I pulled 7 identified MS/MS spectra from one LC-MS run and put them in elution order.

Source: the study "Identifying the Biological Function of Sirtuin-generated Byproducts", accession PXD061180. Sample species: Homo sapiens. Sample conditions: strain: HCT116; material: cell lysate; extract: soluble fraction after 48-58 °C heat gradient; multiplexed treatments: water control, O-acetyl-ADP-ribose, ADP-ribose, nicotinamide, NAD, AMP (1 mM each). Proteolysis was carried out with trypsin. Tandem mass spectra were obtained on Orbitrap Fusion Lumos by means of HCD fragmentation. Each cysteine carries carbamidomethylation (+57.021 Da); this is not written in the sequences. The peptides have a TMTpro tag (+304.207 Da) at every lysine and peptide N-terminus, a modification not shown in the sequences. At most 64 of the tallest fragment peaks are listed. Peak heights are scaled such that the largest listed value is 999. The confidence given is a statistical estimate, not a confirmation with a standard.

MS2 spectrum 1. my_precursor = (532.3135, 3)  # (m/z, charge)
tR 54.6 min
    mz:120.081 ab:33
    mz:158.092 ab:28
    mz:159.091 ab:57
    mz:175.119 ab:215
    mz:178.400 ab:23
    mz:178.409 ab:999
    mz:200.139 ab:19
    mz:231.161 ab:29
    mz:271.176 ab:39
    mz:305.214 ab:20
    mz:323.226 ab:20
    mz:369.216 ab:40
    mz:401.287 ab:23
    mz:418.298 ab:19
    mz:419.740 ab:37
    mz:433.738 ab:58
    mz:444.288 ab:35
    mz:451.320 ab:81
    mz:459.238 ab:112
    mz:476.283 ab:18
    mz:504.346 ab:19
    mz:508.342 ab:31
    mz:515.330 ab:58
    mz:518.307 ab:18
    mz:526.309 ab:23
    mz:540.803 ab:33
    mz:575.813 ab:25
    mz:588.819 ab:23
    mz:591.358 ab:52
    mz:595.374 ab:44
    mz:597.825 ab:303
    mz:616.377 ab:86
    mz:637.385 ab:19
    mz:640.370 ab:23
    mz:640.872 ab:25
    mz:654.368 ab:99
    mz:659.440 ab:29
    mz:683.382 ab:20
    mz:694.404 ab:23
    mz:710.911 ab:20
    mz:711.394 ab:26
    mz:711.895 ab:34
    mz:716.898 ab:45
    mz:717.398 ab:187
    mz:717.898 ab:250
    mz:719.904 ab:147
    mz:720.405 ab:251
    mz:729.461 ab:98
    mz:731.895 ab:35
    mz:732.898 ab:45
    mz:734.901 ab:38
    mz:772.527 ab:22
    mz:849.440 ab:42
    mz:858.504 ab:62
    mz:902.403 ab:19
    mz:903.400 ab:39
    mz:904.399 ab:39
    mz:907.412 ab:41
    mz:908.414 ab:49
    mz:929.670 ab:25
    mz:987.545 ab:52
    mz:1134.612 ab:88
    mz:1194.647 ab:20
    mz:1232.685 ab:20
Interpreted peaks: {"y1+ +R": 175.119, "y3+ +LI": 401.287, "y4+ +N": 515.330, "y5+ +T": 616.377, "y6+ +L": 729.461, "y7+ +E": 858.504, "y8+ +E": 987.545, "y9+ +F": 1134.612, "b1++ +R": 231.161, "b3++ +FE": 369.216, "b4++ +E": 433.738, "b6++ +LT": 540.803, "b7+ +N": 1194.647, "b7++": 597.825, "b8++ +L": 654.368, "b9++ +I": 710.911, "y1-NH3+": 158.092, "y2-NH3+": 271.176, "b2-NH3+": 591.358, "b3-NH3+": 720.405, "b4-NH3+": 849.440, "b7-H2O++": 588.819, "parent-H2O+++": 526.309, "immonium F": 120.081, "tag ion": 305.214}
Candidate sequences:
- RFEELTNLIR [confident, 99%]

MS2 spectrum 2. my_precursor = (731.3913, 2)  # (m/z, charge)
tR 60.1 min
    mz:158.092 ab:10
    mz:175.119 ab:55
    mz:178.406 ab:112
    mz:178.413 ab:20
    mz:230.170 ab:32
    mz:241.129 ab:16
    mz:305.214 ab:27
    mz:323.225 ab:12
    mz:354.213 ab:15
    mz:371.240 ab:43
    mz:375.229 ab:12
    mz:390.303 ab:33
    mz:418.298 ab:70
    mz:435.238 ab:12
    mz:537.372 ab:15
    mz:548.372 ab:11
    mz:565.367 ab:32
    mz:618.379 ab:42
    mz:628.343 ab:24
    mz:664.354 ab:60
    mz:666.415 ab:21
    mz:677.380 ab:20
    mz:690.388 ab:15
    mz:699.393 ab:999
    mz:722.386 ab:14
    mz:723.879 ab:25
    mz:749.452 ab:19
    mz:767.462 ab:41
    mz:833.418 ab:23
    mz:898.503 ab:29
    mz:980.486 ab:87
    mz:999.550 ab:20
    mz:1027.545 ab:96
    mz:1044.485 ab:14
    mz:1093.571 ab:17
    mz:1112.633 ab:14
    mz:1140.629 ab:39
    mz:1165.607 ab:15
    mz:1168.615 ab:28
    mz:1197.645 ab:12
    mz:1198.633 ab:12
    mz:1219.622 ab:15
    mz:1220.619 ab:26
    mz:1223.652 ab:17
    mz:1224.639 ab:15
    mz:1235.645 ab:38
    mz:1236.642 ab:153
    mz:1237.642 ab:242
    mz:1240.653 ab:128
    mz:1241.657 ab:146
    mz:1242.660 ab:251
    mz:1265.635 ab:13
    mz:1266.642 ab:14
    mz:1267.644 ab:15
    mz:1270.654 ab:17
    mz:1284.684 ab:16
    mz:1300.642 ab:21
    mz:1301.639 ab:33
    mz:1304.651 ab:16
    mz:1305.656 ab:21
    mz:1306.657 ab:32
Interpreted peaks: {"y1+ +R": 175.119, "y3+ +LM(ox)": 435.238, "y8+": 1044.485, "b1+ +L": 418.298, "b2+ +F": 565.367, "b3+ +T": 666.415, "b4+ +T": 767.462, "b5+ +M": 898.503, "b6+ +E": 1027.545, "b7+ +L": 1140.629, "y1-NH3+": 158.092, "y3-CH4SO+": 371.240, "y7-CH4SO+": 833.418, "y8-CH4SO+": 980.486, "b4-H2O+": 749.452, "a1+": 390.303, "a2+": 537.372, "a6+": 999.550, "a7+": 1112.633, "parent-CH4SO++": 699.393, "parent-H2O++": 722.386, "tag ion": 305.214}
Candidate sequences:
- LFTTMELM(ox)R [probable, 90%]

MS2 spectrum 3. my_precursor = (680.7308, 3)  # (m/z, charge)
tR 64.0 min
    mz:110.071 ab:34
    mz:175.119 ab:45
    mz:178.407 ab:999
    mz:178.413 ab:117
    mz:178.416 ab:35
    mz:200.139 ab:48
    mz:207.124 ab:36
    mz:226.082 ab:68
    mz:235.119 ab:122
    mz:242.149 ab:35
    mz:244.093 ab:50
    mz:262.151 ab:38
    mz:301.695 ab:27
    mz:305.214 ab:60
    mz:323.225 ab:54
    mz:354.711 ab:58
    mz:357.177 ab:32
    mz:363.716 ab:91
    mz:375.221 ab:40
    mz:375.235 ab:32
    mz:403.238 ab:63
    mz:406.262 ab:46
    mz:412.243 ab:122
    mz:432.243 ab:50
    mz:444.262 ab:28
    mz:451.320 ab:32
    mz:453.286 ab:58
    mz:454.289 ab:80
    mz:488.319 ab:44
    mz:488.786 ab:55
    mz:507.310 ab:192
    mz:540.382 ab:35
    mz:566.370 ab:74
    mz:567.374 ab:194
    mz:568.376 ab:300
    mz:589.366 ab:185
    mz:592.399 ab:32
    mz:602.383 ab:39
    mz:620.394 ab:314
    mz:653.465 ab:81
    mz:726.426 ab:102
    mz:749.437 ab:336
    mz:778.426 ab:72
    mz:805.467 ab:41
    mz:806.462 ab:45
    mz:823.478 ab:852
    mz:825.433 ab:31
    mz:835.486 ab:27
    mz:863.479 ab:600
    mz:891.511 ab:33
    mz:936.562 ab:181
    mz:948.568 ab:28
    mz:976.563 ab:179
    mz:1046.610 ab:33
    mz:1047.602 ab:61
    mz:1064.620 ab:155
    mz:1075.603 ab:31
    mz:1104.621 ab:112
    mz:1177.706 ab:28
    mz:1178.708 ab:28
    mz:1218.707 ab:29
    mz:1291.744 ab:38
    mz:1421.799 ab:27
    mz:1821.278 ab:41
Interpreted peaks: {"y1+ +R": 175.119, "y2+ +S": 262.151, "y3+ +L": 375.235, "y4+ +L": 488.319, "y5+ +T": 589.366, "y6+ +H": 726.426, "y6++": 363.716, "y7+ +P": 823.478, "y7++": 412.243, "y8+ +L": 936.562, "y9+ +Q": 1064.620, "y10+ +I": 1177.706, "y11+ +N": 1291.744, "b1+ +T": 406.262, "b2+ +T": 507.310, "b3+ +I": 620.394, "b4+ +E": 749.437, "b5+ +N": 863.479, "b6+ +I": 976.563, "b7+ +Q": 1104.621, "y6-H2O++": 354.711, "y7-H2O+": 805.467, "y7-H2O++": 403.238, "y9-H2O+": 1046.610, "y9-NH3+": 1047.602, "b3-H2O+": 602.383, "a3+": 592.399, "a5+": 835.486, "a6+": 948.568, "int(PH-CO)": 207.124, "int(EN-H2O)": 226.082, "int(PH)": 235.119, "int(IQ)": 242.149, "int(EN)": 244.093, "int(IEN)": 357.177, "immonium H": 110.071, "tag ion": 305.214, "y10+ isotope": 1178.708}
Candidate sequences:
- TTIENIQLPHTLLSR [confident, 99%]

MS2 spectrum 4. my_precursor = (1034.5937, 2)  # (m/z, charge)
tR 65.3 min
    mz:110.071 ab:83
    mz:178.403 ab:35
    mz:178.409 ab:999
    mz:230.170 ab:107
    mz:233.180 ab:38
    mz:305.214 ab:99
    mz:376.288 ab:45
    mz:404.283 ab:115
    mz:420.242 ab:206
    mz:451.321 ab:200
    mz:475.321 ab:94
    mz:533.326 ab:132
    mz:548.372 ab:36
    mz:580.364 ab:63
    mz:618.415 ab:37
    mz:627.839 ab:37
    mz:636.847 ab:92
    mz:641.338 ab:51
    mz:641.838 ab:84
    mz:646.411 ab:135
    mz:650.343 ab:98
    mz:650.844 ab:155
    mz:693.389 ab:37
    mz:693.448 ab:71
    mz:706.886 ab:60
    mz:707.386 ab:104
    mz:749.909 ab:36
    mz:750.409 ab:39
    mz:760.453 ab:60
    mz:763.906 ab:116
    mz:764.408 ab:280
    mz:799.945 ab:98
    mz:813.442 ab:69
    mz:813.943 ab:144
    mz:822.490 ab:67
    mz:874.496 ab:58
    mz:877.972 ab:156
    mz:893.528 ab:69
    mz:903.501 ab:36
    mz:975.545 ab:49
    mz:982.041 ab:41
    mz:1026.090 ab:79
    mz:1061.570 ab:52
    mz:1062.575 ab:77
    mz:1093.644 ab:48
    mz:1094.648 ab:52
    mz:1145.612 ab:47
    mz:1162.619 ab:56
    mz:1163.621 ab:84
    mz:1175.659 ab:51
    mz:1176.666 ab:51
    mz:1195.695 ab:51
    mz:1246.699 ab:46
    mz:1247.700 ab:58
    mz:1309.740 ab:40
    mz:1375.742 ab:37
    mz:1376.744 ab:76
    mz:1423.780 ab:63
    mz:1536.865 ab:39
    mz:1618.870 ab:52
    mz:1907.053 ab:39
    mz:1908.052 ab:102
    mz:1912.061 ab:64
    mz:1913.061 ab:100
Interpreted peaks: {"y1+ +K": 451.321, "y2+ +E": 580.364, "y3+ +L": 693.448, "y4+ +E": 822.490, "y5+ +A": 893.528, "y7+ +SL": 1093.644, "b1+ +D": 420.242, "b2+ +I": 533.326, "b3+ +I": 646.411, "b4+ +N": 760.453, "b5+ +N": 874.496, "b6+ +T": 975.545, "b7+ +S": 1062.575, "b8+ +L": 1175.659, "b9+ +A": 1246.699, "b10+ +E": 1375.742, "a3+": 618.415, "parent-NH3++": 1026.090, "tag ion": 305.214, "y7+ isotope": 1094.648, "b8+ isotope": 1176.666, "b9+ isotope": 1247.700}
Candidate sequences:
- DIINNTSLAELEK [confident, 99%]

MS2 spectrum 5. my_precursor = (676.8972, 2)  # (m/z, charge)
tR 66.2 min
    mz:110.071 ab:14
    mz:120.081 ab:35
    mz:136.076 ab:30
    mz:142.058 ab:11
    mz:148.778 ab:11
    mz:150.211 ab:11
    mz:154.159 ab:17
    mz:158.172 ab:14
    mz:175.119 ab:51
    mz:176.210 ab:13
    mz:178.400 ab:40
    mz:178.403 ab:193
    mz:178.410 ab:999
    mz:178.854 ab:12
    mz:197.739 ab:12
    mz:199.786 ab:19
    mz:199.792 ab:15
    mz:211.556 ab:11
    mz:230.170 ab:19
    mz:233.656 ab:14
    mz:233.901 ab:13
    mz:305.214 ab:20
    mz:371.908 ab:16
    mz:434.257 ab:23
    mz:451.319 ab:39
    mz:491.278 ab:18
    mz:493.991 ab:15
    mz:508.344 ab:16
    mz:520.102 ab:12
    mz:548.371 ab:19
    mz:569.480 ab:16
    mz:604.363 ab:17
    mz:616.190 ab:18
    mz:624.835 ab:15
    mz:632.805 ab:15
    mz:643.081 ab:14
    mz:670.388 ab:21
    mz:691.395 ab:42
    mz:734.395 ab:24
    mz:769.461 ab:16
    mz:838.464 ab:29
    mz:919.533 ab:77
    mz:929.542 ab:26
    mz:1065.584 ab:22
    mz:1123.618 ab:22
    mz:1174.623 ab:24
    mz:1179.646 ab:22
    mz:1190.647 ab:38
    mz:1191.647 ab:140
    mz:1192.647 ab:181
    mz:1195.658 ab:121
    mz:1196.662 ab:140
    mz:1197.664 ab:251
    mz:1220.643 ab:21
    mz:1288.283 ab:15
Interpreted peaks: {"y1+ +R": 175.119, "y9+": 919.533, "b1+ +E": 434.257, "b2+ +G": 491.278, "b3+ +L": 604.363, "b4+ +S": 691.395, "b5+ +F": 838.464, "b8+ +LGG": 1065.584, "immonium F": 120.081, "tag ion": 305.214}
Candidate sequences:
- EGLSFLGGLR [probable, 90%]

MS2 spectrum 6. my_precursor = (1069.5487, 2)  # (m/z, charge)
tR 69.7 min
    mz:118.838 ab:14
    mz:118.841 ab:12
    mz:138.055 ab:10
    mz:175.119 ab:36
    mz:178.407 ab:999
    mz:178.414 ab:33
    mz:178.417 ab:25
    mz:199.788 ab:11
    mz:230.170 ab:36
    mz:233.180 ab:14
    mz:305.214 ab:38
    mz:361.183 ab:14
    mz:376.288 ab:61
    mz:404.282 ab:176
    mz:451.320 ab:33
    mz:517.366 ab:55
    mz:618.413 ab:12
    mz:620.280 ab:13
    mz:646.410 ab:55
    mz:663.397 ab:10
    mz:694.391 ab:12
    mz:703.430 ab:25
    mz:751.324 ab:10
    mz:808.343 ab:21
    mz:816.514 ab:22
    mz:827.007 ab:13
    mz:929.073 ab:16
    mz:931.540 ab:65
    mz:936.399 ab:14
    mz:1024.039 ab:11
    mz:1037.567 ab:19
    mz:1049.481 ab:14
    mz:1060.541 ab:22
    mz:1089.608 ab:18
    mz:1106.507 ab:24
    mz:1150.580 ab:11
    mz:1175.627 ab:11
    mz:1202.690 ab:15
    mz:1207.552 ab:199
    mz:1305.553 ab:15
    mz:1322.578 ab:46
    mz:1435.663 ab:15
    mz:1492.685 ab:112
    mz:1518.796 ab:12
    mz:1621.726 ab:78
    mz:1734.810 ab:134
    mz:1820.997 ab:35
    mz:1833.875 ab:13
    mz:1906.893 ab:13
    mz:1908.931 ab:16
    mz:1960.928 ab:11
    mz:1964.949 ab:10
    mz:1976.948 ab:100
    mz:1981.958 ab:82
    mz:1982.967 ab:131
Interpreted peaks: {"y1+ +R": 175.119, "y3+ +GE": 361.183, "y5+ +CV": 620.280, "y6+ +M": 751.324, "y7+ +G": 808.343, "y8+ +Q": 936.399, "y9+ +L": 1049.481, "y10+ +G": 1106.507, "y11+ +T": 1207.552, "y12+ +D": 1322.578, "y13+ +L": 1435.663, "y14+ +G": 1492.685, "y15+ +E": 1621.726, "y16+ +I": 1734.810, "b1+ +V": 404.282, "b2+ +I": 517.366, "b3+ +E": 646.410, "b4+ +G": 703.430, "b5+ +L": 816.514, "b6+ +D": 931.540, "b8+ +TG": 1089.608, "b9+ +L": 1202.690, "y12-NH3+": 1305.553, "a1+": 376.288, "a3+": 618.413, "parent-H2O++": 1060.541, "tag ion": 305.214}
Candidate sequences:
- VIEGLDTGLQGMCVGER [confident, 99%]

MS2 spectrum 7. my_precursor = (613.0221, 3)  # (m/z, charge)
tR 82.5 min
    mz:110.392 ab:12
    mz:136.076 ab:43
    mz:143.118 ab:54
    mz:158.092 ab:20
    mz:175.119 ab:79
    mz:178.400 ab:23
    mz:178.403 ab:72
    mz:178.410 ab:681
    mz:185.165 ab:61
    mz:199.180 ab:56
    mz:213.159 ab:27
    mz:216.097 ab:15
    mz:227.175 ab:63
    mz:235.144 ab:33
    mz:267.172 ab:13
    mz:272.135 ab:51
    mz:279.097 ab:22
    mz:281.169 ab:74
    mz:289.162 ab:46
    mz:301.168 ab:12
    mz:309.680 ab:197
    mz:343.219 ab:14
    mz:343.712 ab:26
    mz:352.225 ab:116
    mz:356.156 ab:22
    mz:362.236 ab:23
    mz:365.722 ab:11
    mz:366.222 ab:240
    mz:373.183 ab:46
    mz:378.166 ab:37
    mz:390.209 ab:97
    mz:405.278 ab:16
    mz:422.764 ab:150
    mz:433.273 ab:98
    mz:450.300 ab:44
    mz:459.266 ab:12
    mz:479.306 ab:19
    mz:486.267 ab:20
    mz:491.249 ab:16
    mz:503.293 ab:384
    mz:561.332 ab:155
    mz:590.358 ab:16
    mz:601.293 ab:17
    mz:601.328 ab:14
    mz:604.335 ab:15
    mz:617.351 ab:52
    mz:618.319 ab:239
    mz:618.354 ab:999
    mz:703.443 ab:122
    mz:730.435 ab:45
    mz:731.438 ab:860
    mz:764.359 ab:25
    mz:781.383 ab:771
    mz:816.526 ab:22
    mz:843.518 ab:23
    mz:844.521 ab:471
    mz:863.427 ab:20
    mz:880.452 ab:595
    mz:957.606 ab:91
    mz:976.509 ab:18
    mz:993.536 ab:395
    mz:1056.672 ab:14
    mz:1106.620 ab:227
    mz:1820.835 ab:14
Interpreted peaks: {"y1+ +R": 175.119, "y2+ +N": 289.162, "y3+ +T": 390.209, "y4+ +I": 503.293, "y5+ +D": 618.319, "y6+ +Y": 781.383, "y7+ +V": 880.452, "y8+ +L": 993.536, "y9+ +L": 1106.620, "b1+ +G": 362.236, "b2+ +A": 433.273, "b3+ +Q": 561.332, "b4+ +G": 618.354, "b5+ +I": 731.438, "b6+ +L": 844.521, "b7+ +L": 957.606, "b8+ +V": 1056.672, "y1-NH3+": 158.092, "y2-NH3+": 272.135, "y3-NH3+": 373.183, "y4-NH3+": 486.267, "y5-NH3+": 601.293, "y6-NH3+": 764.359, "y7-NH3+": 863.427, "y8-NH3+": 976.509, "b4-NH3+": 601.328, "a2+": 405.278, "a4+": 590.358, "a5+": 703.443, "a6+": 816.526, "int(LV-CO)": 185.165, "int(IL-CO)": 199.180, "int(LV)": 213.159, "int(TN)": 216.097, "int(IL)": 227.175, "int(YD)": 279.097, "int(VYD)": 378.166, "int(LVYD)": 491.249, "immonium Y": 136.076}
Candidate sequences:
- GAQGILLVYDITNR [confident, 99%]